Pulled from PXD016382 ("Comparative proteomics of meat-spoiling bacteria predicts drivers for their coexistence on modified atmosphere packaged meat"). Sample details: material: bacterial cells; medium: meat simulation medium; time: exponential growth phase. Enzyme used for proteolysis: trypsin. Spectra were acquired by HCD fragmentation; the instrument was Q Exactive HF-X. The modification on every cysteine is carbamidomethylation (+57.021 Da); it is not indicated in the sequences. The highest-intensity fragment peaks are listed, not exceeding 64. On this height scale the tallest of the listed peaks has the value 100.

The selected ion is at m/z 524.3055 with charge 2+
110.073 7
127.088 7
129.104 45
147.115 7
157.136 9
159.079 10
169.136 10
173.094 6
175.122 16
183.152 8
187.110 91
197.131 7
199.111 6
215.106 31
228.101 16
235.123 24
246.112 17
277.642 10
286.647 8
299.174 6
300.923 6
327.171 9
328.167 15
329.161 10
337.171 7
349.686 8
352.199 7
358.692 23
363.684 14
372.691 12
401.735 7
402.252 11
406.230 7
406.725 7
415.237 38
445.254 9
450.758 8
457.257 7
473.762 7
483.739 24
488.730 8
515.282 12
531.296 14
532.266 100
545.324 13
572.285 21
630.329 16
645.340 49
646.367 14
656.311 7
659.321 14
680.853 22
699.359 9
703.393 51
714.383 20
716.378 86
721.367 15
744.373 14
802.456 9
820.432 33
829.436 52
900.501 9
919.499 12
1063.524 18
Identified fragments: y(1) (147.115), y(7) (721.367), y(8) (820.432), y(9) (919.499), p-18^2 (515.282)
Suggested sequence: KVVGETMGVK
Reliability: 90%
Formula: C45H82N12O14S | Calculated mass: 1046.5794 Da | Error: +16.2 ppm | Cleavages seen: 4 of 9 | Precursor neutral mass: 1046.596 Da | Order taken from the database: G4-V9